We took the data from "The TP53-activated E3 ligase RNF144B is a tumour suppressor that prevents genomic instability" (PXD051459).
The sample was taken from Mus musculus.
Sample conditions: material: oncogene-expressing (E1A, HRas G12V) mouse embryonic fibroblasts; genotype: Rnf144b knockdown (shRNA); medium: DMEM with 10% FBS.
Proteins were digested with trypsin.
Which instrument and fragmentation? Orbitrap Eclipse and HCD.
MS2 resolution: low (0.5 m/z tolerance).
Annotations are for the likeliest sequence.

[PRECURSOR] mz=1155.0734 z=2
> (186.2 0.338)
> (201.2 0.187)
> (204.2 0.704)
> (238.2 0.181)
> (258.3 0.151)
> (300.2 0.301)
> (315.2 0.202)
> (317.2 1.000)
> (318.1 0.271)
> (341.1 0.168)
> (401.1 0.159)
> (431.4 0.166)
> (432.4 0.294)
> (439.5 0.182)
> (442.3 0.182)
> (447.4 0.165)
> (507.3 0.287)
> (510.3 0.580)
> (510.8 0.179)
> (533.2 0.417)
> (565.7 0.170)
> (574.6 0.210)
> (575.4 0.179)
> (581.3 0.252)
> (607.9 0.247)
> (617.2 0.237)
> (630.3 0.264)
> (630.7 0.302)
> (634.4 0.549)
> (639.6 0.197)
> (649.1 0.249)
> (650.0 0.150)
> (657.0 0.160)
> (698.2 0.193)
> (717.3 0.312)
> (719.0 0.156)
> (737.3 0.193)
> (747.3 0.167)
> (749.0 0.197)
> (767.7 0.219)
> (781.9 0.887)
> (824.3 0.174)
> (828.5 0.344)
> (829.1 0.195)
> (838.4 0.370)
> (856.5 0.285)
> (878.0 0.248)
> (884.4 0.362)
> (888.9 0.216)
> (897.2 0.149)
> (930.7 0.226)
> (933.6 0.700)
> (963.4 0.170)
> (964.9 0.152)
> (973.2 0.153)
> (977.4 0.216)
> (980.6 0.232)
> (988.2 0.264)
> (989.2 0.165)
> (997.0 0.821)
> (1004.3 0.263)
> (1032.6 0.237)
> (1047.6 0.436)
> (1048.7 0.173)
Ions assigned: 204.2 -> y2, 317.2 -> y3, 432.4 -> y4, 533.2 -> y5, 634.4 -> y6, 933.6 -> y9, 1032.6 -> y10, 510.3 -> b4, 737.3 -> b6, 884.4 -> b7, 1047.6 -> b8, 781.9 -> b13^2+, 838.4 -> b14^2+, 997.0 -> b17^2+, 186.2 -> y2-H2O, 856.5 -> a7, 581.3 -> a5 or y11^2+, 1048.7 -> b8 13C
Likeliest peptide: RHTDVQFYTEVGEITTDLGK
Confidence in the match: 0.99
Other possibilities: none found
PTMs: none | Precursor mass error: -0.6 ppm | Matched intensity: 47% | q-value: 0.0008 | Order not fixed by the main ion series: R1-D4, V5-Q6, T9-E10, G12-E13, G19-K20